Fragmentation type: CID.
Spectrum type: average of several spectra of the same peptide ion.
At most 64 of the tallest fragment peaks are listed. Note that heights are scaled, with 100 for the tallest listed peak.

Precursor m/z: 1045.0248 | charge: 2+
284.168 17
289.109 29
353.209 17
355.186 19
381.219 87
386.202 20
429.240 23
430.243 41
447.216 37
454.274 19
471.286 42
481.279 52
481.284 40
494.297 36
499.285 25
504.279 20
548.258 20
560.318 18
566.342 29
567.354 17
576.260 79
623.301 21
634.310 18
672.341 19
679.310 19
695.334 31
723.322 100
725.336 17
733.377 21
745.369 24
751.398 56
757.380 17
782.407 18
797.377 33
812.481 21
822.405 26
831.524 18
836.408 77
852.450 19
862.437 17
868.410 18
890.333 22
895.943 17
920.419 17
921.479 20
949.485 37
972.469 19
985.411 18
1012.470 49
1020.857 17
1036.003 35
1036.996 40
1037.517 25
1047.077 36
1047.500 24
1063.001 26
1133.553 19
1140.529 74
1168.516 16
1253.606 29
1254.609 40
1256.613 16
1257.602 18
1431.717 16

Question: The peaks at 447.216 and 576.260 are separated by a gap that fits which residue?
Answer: Between the peaks lies a gap of 129.044, matching glutamate (E), for which the residue mass is 129.043.

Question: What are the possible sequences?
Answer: DAIFEFLLQC[Carbamidomethyl]TEQLPHK
Conf.: secure

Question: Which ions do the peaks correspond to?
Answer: 284.168 (y2 +HK), 381.219 (y3 +P), 494.297 (y4 +L), 751.398 (y6 +EQ), 852.450 (y7 +T), 1012.470 (y8 +C[Carbamidomethyl]), 1140.529 (y9 +Q), 1253.606 (y10 +L), 757.380 (y12²⁺ +FL), 447.216 (b4), 576.260 (b5 +E), 723.322 (b6 +F), 836.408 (b7 +L), 949.485 (b8 +L), 733.377 (y6-H2O), 548.258 (a5), 695.334 (a6), 1036.003 (precursor-H2O²⁺), 1254.609 (y10+i)